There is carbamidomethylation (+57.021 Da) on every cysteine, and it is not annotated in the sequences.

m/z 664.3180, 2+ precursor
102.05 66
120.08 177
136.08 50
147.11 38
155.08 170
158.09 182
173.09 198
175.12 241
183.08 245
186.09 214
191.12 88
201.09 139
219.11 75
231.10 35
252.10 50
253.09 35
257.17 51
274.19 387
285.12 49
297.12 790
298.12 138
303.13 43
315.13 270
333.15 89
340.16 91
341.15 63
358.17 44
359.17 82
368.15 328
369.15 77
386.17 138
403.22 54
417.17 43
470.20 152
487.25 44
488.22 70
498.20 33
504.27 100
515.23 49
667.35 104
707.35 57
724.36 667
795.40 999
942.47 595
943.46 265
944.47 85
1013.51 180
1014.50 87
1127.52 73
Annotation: 175.12 y1 +R, 274.19 y2 +V, 403.22 y3 +E, 504.27 y4 +T, 667.35 y5 +Y, 724.36 y6 +G, 795.40 y7 +A, 942.47 y8 +F, 1013.51 y9 +A, 201.09 b2 +EA, 315.13 b3 +N, 386.17 b4 +A, 158.09 y1-NH3, 487.25 y4-NH3, 707.35 y6-NH3, 183.08 b2-H2O, 297.12 b3-H2O, 368.15 b4-H2O, 515.23 b5-H2O, 102.05 a1, 173.09 a2, 186.09 internal AN, 191.12 internal AF-CO, 219.11 internal AF, 231.10 internal TE, 333.15 internal NAF, 120.08 immonium F, 136.08 immonium Y
Candidates, best first:
* EANAFAGYTEVR (0.99)
Error: +0.8 ppm | Explained intensity: 79% | Cleavages seen: 10 of 11 | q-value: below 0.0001 | Protein: Phosphoglycerate kinase (pgk, Q04LZ5) | Residues: 272-283 | Stretches of unproven order: E1-A2

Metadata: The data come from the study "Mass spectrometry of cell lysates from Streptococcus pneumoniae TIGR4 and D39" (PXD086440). Organisms in this study: Streptococcus pneumoniae TIGR4 and Streptococcus pneumoniae D39. Sample conditions: strain: D39; genotype: wild type; material: cell lysate; extract: size-exclusion fractions 4-5, >10 kDa, SDS-PAGE band. Cleavage enzyme: trypsin. These spectra were measured on Q Exactive HF.